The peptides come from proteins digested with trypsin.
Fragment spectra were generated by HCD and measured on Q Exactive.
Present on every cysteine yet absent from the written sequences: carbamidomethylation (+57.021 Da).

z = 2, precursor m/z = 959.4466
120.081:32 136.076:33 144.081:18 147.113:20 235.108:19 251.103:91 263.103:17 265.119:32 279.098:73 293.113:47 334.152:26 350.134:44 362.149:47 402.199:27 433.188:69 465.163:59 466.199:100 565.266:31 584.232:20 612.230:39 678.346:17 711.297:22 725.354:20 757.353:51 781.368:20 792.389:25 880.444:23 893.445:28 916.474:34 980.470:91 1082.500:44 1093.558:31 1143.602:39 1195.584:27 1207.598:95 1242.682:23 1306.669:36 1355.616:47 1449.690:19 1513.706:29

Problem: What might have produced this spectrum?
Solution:
  DYADFVNLSTNLVGM(ox)DK - 0.99

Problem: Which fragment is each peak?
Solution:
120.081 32 F immonium
136.076 33 Y immonium
144.081 18 ?
147.113 20 y1
235.108 19 YA internal
251.103 91 a2
263.103 17 DF internal
265.119 32 ?
279.098 73 b2
293.113 47 ?
334.152 26 ?
350.134 44 b3
362.149 47 ?
402.199 27 y4-CH4SO
433.188 69 ?
465.163 59 b4
466.199 100 y4
565.266 31 y5
584.232 20 a5
612.230 39 b5
678.346 17 y6
711.297 22 b6
725.354 20 ?
757.353 51 ?
781.368 20 ?
792.389 25 y7
880.444 23 ?
893.445 28 y8
916.474 34 y9-CH4SO
980.470 91 y9
1082.500 44 ?
1093.558 31 y10
1143.602 39 y11-CH4SO
1195.584 27 ?
1207.598 95 y11
1242.682 23 ?
1306.669 36 y12
1355.616 47 ?
1449.690 19 ?
1513.706 29 ?

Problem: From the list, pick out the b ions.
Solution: b2, b3, b4, b5 and b6.

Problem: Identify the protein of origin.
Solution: Conserved oligomeric Golgi complex subunit 2 (COG2, Q14746, Homo sapiens), residues 67 to 83; the same sequence is also encoded elsewhere (other genes: 15).